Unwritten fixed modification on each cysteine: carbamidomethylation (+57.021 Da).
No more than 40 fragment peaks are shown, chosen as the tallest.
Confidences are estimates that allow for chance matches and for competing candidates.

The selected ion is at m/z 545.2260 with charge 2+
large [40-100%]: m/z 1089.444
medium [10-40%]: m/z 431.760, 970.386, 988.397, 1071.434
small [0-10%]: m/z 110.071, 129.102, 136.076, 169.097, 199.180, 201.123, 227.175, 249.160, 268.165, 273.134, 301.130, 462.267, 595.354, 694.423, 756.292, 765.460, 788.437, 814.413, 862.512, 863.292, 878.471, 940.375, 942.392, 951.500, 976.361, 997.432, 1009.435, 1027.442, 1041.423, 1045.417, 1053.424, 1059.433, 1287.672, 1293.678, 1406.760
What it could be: {"ILSTMDSPST and a calcium ion in place of two protons (+37.947 Da), position not fixed by the fragments": 0.40, "another sequence or form": 0.60}
Fragment assignments: {"863.292": "y8", "976.361": "y9", "227.175": "b2", "970.386": "b9", "199.180": "a2", "942.392": "a9", "1089.444": "prec"}

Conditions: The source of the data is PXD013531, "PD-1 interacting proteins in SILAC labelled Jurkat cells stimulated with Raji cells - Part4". The sample is from Homo sapiens. Sample conditions: strain: Jurkat T cells with heavy-labelled Raji B cells; material: PD-1-OST affinity-purified complexes from cell lysate; extract: Strep-Tactin affinity purification. Digestion of the proteins employed trypsin. Note that the instrument was Orbitrap Fusion Lumos. The software merged each recognised isotope cluster into one peak at charge 1.